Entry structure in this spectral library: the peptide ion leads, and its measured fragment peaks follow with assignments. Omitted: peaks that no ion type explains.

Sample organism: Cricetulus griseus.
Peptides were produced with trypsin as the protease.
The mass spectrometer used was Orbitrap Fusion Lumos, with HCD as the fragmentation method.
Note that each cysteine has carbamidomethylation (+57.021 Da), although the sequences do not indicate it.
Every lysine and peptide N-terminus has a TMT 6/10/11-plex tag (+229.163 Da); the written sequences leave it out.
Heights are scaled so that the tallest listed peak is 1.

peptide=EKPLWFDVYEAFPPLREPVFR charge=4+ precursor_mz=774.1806
<pre>
120.081 0.310 immonium F
136.076 0.192 immonium Y
159.092 0.103 immonium W
175.119 0.368 y1
230.171 0.620 whole tag
293.114 0.074 internal-YE
331.219 0.068 a1
358.740 0.137 b2²⁺
359.214 0.159 b1
407.265 0.067 b3²⁺
463.808 0.404 b4²⁺
518.310 0.298 y4
547.312 0.194 y9-NH3²⁺
555.825 0.184 y9²⁺
556.848 0.216 b5²⁺
630.382 0.083 b6²⁺
630.883 0.103 b6²⁺ iso1
647.351 0.075 y5
664.878 0.152 y11²⁺
665.380 0.175 y11²⁺ iso1
687.896 1.000 b7²⁺
716.472 0.087 b2
729.400 0.071 y12²⁺
729.901 0.101 y12²⁺ iso1
737.430 0.392 b8²⁺
737.931 0.429 b8²⁺ iso1
810.932 0.099 y13²⁺
811.433 0.175 y13²⁺ iso1
818.962 0.105 b9²⁺
860.468 0.269 y14²⁺
860.967 0.399 y14²⁺ iso1
883.482 0.201 b10²⁺
883.985 0.304 b10²⁺ iso1
917.977 0.095 y15²⁺
918.481 0.202 y15²⁺ iso1
991.513 0.112 y16²⁺
992.014 0.250 y16²⁺ iso1
996.564 0.204 y8-NH3
1093.616 0.343 y9-NH3
</pre>
Probability correct: 99%

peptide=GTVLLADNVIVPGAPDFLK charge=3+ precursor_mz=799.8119
<pre>
120.081 0.128 immonium F
155.082 0.194 internal-PG
187.071 0.050 internal-AD
213.087 0.127 internal-PD
226.119 0.185 internal-PGA
230.077 0.096 internal-DN
230.170 0.509 whole tag
284.124 0.048 internal-APD
300.156 0.090 internal-LAD
301.114 0.121 internal-ADN
325.187 0.042 internal-VPGA
360.156 0.089 internal-PDF
376.276 0.584 y1
388.240 0.074 b2
424.758 0.083 y5²⁺
438.198 0.052 internal-PGAPD
459.313 0.052 a3
487.308 0.315 b3
489.361 0.267 y2
537.314 0.071 y8²⁺
572.398 0.051 a4
600.392 1.000 b4
636.428 0.513 y3
713.476 0.824 b5
751.456 0.142 y4
784.513 0.300 b6
848.508 0.702 y5
899.541 0.729 b7
919.546 0.074 y6
976.568 0.169 y7
985.590 0.086 a8
1013.583 0.890 b8
1073.620 0.978 y8
1084.658 0.090 a9
1112.652 0.372 b9
1172.688 0.106 y9
1225.736 0.118 b10
1324.803 0.041 b11
</pre>
Probability correct: 99%